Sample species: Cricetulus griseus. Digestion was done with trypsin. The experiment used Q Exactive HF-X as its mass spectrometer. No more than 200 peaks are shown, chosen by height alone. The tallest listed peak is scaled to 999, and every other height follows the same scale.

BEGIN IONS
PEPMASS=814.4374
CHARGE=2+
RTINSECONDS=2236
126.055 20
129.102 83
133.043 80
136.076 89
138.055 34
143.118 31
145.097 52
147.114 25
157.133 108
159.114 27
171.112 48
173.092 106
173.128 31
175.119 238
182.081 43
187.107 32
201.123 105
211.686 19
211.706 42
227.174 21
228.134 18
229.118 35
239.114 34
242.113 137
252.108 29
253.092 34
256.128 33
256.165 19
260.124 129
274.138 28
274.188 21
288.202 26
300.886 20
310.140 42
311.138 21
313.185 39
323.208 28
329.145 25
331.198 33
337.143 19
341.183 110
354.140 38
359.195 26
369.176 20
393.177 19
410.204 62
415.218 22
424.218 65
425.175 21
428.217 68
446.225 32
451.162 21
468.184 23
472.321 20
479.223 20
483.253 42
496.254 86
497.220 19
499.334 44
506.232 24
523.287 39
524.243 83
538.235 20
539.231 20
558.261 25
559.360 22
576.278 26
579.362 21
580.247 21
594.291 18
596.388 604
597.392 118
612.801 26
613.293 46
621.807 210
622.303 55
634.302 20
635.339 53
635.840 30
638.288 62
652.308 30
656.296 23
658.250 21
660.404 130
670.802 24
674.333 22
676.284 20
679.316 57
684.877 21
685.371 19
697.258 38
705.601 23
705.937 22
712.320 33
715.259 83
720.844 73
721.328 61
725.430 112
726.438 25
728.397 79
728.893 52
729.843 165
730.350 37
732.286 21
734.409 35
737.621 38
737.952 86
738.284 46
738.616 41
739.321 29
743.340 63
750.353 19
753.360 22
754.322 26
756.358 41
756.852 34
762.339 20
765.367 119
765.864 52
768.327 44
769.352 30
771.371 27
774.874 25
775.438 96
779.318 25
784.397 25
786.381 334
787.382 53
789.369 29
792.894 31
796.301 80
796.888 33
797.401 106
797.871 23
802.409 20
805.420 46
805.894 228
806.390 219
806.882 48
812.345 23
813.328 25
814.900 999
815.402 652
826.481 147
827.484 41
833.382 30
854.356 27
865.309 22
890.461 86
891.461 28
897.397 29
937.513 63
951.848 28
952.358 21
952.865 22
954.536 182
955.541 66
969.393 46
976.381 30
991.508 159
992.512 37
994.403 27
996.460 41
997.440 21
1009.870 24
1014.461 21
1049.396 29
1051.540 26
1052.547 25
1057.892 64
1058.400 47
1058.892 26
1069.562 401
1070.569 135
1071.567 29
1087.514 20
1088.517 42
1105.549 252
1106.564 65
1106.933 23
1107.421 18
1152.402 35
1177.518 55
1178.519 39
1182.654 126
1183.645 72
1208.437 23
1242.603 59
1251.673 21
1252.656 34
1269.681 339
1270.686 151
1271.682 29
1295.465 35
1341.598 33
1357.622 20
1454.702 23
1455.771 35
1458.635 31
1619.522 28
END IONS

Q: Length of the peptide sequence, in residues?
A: The peptide is 15 residues long.

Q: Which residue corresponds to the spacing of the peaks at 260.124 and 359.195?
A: For a gap of 99.071, the match is valine (V), with residue mass 99.068.

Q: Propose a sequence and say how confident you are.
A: {"TASVSIN[Deamidated]QTEPPKVR": "99%"}

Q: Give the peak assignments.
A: a2 at 145.097; b2 at 173.092; y1 at 175.119; b3-H2O at 242.113; internal SVS-H2O at 256.128; b3 at 260.124; internal SVS at 274.138; y2 at 274.188; internal PPK at 323.208; a4 at 331.198; b4-H2O at 341.183; b4 at 359.195; internal VSIN[Deamidated] at 415.218; b5-H2O at 428.217; b5 at 446.225; y4 at 499.334; y5-NH3 at 579.362; y5 at 596.388; y5 M+1 at 597.392; y11^2+ at 635.339; y11^2+ M+1 at 635.840; b7 at 674.333; y12^2+ at 684.877; y6 at 725.430; y6 M+1 at 726.438; y13^2+ at 728.397; y13^2+ M+1 at 728.893; y7 at 826.481; y7 M+1 at 827.484; y8-NH3 at 937.513; y8 at 954.536; y8 M+1 at 955.541; b10-H2O at 1014.461; y9 at 1069.562; y9 M+1 at 1070.569; y9 M+2 at 1071.567; y10 at 1182.654; y11-H2O at 1251.673; y11-NH3 at 1252.656; y11 at 1269.681; y11 M+1 at 1270.686; y11 M+2 at 1271.682; y13 at 1455.771

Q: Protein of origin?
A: Ephrin type-A receptor 2 (Epha2, A0A9J7FB39), residues 430 to 444; the same sequence is also encoded elsewhere (other genes: 1).